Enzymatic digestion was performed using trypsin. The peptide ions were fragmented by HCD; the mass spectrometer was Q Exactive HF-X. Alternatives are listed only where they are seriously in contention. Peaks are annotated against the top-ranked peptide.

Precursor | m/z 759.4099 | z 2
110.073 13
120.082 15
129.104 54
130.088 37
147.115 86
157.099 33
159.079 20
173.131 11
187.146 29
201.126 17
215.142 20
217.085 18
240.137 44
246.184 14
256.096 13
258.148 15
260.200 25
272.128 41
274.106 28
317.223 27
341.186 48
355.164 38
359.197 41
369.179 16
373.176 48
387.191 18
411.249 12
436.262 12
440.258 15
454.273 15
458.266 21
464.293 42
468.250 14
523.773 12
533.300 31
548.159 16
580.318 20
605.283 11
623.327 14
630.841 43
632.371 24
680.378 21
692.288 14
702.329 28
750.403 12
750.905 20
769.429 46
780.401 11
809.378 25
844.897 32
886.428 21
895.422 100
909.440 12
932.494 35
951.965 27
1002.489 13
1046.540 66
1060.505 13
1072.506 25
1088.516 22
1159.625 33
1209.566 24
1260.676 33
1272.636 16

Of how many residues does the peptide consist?
Peptide length = 14 residues.

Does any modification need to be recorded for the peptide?
None.

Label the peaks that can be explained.
147.115: y1 +K
246.184: y2 +V
317.223: y3 +A
533.300: y5 +TD
632.371: y6 +V
769.429: y7 +H
932.494: y8 +Y
1046.540: y9 +N
523.773: y9^2
1159.625: y10 +L
580.318: y10^2
1260.676: y11 +T
630.841: y11^2
680.378: y12^2 +V
159.079: b2 +AS
258.148: b3 +V
359.197: b4 +T
1272.636: b12
129.104: y1-H2O
130.088: y1-NH3
240.137: b3-H2O
341.186: b4-H2O
454.273: b5-H2O
750.403: precursor-H2O^2
750.905: precursor-NH3^2
173.131: internal VT-CO
187.146: internal TL-CO
201.126: internal VT
215.142: internal TL
217.085: internal TD
387.191: internal VTDA
110.073: imm H

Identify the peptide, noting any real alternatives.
{"ASVTLNYHVTDAVK": "99%"}
Likely co-fragmented peptide: VGDTITAVDGHHYENSDGFIK/3 at m/z 759.03, with b2 157.099, y2 260.200, b3 272.128, b4 373.176, y4 464.293, y7 780.401, y8 909.440, y9 1072.506, y10 1209.566